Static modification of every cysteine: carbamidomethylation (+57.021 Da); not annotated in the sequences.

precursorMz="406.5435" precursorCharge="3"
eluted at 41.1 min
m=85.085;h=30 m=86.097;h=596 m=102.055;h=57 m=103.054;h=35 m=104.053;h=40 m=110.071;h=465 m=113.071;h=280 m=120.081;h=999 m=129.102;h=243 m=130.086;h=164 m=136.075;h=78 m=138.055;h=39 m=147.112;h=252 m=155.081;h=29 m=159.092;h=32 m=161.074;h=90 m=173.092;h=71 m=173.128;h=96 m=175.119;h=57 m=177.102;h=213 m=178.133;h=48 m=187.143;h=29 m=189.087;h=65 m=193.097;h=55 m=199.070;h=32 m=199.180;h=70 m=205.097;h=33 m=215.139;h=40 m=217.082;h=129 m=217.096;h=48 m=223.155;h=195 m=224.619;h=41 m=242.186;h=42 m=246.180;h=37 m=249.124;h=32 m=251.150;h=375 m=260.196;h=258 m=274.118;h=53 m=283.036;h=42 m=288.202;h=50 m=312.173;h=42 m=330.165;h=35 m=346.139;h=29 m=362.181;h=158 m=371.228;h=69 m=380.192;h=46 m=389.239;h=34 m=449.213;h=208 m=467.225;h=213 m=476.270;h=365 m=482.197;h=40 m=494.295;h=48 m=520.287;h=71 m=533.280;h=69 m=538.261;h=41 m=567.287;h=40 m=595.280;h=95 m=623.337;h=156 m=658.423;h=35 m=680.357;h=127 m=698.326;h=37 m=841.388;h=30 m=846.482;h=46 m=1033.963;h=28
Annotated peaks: 147.11: y1 | 260.20: y2 | 389.24: y3 | 476.27: y4 | 623.34: y5 | 312.17: y5 2+ | 680.36: y6 | 251.15: b2 | 380.19: b3 | 467.23: b4 | 538.26: b5 | 595.28: b6 | 129.10: y1-H2O | 130.09: y1-NH3 | 242.19: y2-H2O | 371.23: y3-H2O | 362.18: b3-H2O | 449.21: b4-H2O | 223.16: a2 | 567.29: a6 | 177.10: GF-CO internal | 189.09: ES-CO internal | 199.07: ES-H2O internal | 205.10: GF internal | 217.08: ES internal | 330.17: LES internal | 86.10: imm. L/I | 102.06: imm. E | 110.07: imm. H | 120.08: imm. F
Call: HLESAGFSELK
Posterior probability: 99%
Modified residues: none
Chemical formula: C54H84N14O18
Calculated monoisotopic mass: 1216.6088 Da
Error: -0.1 ppm
Matched intensity: 76%
Source protein: Thiol methyltransferase 1A (TMT1A, A0A671XVH7)
Protein's organism: Sparus aurata
Order not shown by the fragments: H1-L2

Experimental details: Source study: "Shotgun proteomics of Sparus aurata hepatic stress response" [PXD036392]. Species sampled: Sparus aurata. Sample details: material: liver; trial: overcrowding; time: 54 days. Proteolysis: trypsin. Data were collected on Q Exactive.